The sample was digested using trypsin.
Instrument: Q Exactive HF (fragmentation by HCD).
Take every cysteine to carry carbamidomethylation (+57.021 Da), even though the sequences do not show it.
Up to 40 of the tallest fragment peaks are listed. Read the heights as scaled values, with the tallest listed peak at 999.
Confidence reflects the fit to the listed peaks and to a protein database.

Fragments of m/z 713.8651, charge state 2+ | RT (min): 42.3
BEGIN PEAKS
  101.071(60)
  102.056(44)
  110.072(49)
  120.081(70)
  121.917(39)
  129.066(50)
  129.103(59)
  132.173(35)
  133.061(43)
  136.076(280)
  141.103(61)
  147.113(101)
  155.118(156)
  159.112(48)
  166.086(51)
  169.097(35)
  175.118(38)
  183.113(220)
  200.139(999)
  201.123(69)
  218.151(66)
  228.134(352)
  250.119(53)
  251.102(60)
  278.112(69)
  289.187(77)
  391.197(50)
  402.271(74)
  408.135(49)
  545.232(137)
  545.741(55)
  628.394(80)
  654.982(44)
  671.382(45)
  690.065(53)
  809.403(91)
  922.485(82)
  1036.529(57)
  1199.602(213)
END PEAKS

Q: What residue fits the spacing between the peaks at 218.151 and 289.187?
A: The peaks are 71.036 apart, matching alanine (A) with residue mass 71.037.

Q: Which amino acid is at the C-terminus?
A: K (lysine).

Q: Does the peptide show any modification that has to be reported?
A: No, there is none to report.

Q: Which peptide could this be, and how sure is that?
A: NIYNIDYELAAK (99%)

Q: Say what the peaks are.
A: immonium E = 102.06, y1-H2O = 129.10, immonium Y = 136.08, y1 = 147.11, a2 = 200.14, y2-NH3 = 201.12, y2 = 218.15, b2 = 228.13, int(YN-CO) = 250.12, int(YN) = 278.11, y3 = 289.19, b3 = 391.20, y4 = 402.27, y7 = 809.40, y8 = 922.49, y9 = 1036.53, y10 = 1199.60

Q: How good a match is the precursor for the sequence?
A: The calculated m/z is 713.8643, so the error is +1.2 ppm.

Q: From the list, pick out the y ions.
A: y1, y2, y3, y4, y7, y8, y9 and y10.

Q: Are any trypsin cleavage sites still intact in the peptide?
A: The peptide contains none.